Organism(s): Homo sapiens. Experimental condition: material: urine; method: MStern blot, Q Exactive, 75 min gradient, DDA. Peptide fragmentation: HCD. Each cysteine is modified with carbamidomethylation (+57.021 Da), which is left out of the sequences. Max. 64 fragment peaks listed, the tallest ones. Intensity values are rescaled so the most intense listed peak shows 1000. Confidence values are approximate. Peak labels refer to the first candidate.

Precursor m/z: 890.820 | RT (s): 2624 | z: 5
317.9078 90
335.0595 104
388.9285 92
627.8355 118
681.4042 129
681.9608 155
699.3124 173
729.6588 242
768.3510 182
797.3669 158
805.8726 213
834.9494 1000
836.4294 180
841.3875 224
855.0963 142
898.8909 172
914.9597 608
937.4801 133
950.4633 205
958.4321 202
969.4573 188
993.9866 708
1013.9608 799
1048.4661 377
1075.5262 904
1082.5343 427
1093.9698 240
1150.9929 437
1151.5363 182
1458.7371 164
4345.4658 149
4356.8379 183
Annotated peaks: y14²⁺ at 834.95; y18²⁺ at 1075.53; b19²⁺ at 1013.96; y17²⁺ at 993.99; y15²⁺ at 914.96; y9 at 1082.53; b20³⁺ at 729.66; b20²⁺ at 1093.97; y7 at 841.39; b14²⁺ at 805.87; y16²⁺ at 950.46; y8 at 969.46; y12 at 1458.74; b14-NH3²⁺ at 797.37; b9 at 937.48
Best match: LTGLGHRSDHYNCVSSGGQCLYSACPIFTKIQGTCYRGK with an M+1 precursor
P(correct): 0.90
Mods: only the fixed ones | Chemical formula: C189H294N58O59S4 | Calculated monoisotopic mass: 4448.0671 Da | Species: Homo sapiens